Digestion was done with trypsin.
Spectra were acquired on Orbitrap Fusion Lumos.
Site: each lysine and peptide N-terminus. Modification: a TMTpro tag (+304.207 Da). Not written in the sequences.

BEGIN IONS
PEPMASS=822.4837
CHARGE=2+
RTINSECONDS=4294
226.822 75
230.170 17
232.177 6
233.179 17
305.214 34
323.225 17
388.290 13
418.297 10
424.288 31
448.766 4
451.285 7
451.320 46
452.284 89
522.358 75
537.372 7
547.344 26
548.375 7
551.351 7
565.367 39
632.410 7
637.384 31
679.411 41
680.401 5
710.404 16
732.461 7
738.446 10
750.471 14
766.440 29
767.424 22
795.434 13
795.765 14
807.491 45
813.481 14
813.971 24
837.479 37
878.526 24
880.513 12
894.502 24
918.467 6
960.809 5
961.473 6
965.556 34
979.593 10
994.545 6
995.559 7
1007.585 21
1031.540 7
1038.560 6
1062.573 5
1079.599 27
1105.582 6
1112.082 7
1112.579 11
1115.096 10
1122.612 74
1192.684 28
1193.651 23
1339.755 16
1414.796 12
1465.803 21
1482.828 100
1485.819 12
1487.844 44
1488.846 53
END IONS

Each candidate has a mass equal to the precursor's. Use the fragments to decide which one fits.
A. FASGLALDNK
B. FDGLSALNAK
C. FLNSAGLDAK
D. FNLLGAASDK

Result: C, FLNSAGLDAK. In terms of matched b and y ions, the counts are 7 for A, 6 for B, 18 for C and 6 for D.

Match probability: 0.99
Assigned peaks: tag ion (305.214), a(1) (424.288), y(1) (451.320), b(1) (452.284), y(2) (522.358), a(2) (537.372), b(2) (565.367), y(3) (637.384), b(3) (679.411), y(4)-H2O (732.461), a(4) (738.446), y(4) (750.471), b(4) (766.440), y(5) (807.491), precursor-H2O²⁺ (813.481), precursor-NH3²⁺ (813.971), b(5) (837.479), y(6) (878.526), b(6) (894.502), y(7) (965.556), a(7) (979.593), b(7) (1007.585), y(8)-NH3 (1062.573), y(8) (1079.599), b(8)-NH3 (1105.582), b(8) (1122.612), y(9) (1192.684), b(9) (1193.651)